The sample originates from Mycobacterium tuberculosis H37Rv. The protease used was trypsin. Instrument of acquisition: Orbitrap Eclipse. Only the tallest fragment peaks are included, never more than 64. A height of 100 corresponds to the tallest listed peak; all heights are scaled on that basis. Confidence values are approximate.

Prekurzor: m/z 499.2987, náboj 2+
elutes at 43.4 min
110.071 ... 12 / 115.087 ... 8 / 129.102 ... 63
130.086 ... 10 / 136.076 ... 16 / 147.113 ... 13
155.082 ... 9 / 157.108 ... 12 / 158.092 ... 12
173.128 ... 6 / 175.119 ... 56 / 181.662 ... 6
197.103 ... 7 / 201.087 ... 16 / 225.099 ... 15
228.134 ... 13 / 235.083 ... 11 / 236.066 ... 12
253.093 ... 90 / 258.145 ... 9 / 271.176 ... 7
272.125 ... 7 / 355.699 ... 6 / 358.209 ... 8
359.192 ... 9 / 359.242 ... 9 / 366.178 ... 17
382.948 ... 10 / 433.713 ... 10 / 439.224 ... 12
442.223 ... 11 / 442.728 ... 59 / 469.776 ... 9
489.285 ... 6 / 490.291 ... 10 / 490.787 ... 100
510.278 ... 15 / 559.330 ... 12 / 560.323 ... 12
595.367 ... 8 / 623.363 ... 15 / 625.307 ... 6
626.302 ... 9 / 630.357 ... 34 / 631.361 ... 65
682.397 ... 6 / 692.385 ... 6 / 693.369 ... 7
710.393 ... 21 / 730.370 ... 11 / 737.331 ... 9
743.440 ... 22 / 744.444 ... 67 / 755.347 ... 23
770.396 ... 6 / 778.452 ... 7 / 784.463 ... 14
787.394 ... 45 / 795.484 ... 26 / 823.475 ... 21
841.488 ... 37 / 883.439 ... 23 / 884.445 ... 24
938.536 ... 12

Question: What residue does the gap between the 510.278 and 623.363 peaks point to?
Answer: Here the gap is 113.085, a match for leucine or isoleucine (L/I) with its residue mass of 113.084.

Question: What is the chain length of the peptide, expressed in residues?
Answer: Length: 9 residues.

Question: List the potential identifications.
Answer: RGPQALSLR (99%)

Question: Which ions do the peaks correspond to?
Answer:
mz,ion
490.79,prec-NH3²⁺
175.12,y1
841.49,y8
795.48,a8
710.39,b7
823.48,b8
623.36,b6
510.28,b5
784.46,y7
157.11,y1-H2O
158.09,y1-NH3
490.29,prec-H2O²⁺
358.21,y3-NH3
595.37,a6
271.18,y2-NH3
693.37,b7-NH3
197.10,b2-NH3
355.70,b7²⁺
682.40,a7
692.39,b7-H2O
Apparently also in the isolation window: LPGGINSPDK/2 at m/z 499.27, with y1 147.11, y3 359.19, y7 730.37, y8 787.39, y9 884.45